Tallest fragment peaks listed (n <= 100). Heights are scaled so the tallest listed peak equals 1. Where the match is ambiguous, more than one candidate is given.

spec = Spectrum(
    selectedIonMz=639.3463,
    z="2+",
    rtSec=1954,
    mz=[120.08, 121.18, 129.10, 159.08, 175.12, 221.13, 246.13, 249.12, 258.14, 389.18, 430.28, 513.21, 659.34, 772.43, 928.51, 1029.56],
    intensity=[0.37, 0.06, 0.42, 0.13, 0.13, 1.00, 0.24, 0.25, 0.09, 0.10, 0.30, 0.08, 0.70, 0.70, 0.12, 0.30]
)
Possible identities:
- TFTGVLGGDAIAR (high)
Theoretical neutral mass: 1276.6776 Da
Matched intensity: 84%
Cleavages seen: 6 of 12
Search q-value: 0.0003
Observed mass: 1276.678 Da
Interpreted peaks:
120.08,imm F
159.08,int TG
175.12,y1
221.13,a2
249.12,b2
258.14,int TGV
389.18,b4-H2O
430.28,y4
659.34,y7
772.43,y8
928.51,y10
1029.56,y11

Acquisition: Proteolysis: trypsin. Instrument used: Q Exactive HF.